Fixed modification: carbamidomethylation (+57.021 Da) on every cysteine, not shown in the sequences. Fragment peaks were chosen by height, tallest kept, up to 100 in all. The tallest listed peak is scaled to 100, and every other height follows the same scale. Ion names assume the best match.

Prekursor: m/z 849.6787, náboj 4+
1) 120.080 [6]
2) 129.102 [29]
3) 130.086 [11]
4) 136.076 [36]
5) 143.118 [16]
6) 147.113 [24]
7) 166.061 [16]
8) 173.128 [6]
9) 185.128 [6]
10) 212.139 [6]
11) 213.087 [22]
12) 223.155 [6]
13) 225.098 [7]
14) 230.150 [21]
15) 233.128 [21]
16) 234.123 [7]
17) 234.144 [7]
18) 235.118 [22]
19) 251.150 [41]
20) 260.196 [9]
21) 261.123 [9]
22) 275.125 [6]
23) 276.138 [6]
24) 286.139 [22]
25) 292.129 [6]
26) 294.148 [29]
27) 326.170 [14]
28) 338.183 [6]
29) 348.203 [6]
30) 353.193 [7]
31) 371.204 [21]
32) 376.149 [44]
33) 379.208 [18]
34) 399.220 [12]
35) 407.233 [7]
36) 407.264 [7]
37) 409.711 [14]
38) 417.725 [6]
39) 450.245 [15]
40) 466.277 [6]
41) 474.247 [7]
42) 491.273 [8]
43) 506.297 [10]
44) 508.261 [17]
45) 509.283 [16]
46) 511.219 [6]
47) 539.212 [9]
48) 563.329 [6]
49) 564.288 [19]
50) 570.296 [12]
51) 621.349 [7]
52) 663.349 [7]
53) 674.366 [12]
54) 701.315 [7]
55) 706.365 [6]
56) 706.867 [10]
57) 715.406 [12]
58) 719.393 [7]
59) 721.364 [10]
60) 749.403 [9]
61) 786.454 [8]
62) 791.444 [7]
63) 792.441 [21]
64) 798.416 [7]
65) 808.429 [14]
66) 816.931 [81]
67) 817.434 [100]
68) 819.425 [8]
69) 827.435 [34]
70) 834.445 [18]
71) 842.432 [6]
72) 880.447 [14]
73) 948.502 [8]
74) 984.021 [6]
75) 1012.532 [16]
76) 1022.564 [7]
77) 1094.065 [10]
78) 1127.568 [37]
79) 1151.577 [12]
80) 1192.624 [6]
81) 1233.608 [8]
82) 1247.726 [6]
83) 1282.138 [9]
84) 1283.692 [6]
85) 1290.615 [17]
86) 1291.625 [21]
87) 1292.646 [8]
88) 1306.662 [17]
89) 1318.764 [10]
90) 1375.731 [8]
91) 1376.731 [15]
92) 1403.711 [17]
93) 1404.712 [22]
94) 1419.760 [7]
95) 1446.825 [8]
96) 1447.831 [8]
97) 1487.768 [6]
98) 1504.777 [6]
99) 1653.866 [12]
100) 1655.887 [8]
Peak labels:
m/z 147.11: y1
m/z 234.14: y2
m/z 371.20: y3
m/z 508.26: y4
m/z 621.35: y5
m/z 749.40: y6
m/z 880.45: y7
m/z 294.15: y7^3
m/z 1192.62: y10
m/z 1306.66: y11
m/z 1419.76: y12
m/z 1653.87: y14
m/z 827.44: y14^2
m/z 948.50: y16^2
m/z 984.02: y17^2
m/z 1012.53: y18^2
m/z 1094.07: y19^2
m/z 1151.58: y20^2
m/z 509.28: b4
m/z 721.36: b6
m/z 834.45: b7
m/z 417.73: b7^2
m/z 129.10: y1-18
m/z 130.09: y1-17
m/z 353.19: y3-18
m/z 491.27: b4-18
m/z 817.43: b7-17
m/z 292.13: YGA internal
m/z 326.17: LPD internal
m/z 338.18: HSL internal
m/z 348.20: PHI internal
m/z 376.15: PYD internal
m/z 379.21: QLH internal
m/z 539.21: PYDY internal
m/z 701.32: PDLPYD internal
m/z 136.08: Y immonium
Candidate peptides:
* [Carbamyl]-KHSLPDLPYDYGALEPHINAQIMQLHHSK	98%
Mods: carbamylation on the N-terminus; Monoisotopic mass: 3394.6881 Da; Precursor error: -0.7 ppm; Share of listed intensity explained: 43%; Backbone bonds with an ion: 19 of 28; Taxon: Homo sapiens; Precursor neutral mass: 3394.686 Da

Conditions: Species sampled: Homo sapiens. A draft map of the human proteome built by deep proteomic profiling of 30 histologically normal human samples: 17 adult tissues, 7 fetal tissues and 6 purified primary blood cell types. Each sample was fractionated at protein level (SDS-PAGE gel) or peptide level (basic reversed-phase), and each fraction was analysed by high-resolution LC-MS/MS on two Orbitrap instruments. Sample conditions: clinical group: histologically normal; time: fetal; material: ovary; extract: basic reversed-phase peptide fractionation; method: basic reversed-phase fractionation, LTQ Orbitrap Elite; fraction: 13. The fragmentation method was HCD.